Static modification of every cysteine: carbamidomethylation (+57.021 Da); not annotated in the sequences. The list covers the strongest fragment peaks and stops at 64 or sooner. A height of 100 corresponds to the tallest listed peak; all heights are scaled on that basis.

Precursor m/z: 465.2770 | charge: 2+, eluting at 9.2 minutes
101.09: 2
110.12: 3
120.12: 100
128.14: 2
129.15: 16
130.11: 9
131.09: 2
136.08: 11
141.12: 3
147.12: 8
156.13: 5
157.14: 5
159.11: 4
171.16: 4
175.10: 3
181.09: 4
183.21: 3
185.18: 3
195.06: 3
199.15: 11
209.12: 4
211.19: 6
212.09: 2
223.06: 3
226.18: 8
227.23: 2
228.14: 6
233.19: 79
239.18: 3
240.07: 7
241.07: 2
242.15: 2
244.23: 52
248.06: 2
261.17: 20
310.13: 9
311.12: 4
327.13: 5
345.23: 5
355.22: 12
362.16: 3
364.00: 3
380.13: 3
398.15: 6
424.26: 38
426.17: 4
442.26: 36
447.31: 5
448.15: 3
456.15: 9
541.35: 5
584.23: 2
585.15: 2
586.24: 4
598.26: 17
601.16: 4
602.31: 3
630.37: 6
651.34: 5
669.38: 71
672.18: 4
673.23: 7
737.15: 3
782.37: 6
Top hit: FLAGVPTPK (prob. 0.99)
PTMs: none
Chemical formula: C45H72N10O11
Monoisotopic mass: 928.5382 Da
Mass error: +1.3 ppm
Share of listed intensity explained: 49%
Cleavages seen: 8 of 8
Measured neutral mass: 928.539 Da
Residues whose order the peaks leave open: none
Ion assignments: 147.12: y1 | 244.23: y2 | 345.23: y3 | 442.26: y4 | 541.35: y5 | 598.26: y6 | 669.38: y7 | 782.37: y8 | 261.17: b2 | 129.15: y1-H2O | 226.18: y2-H2O | 651.34: y7-H2O | 233.19: a2 | 456.15: prec-H2O^2+

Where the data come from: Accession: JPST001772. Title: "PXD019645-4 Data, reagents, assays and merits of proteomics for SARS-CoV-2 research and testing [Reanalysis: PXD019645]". The peptides result from digestion with trypsin. Run on Orbitrap Fusion Lumos. Fragments were measured at unit resolution, so match them within 0.5 m/z.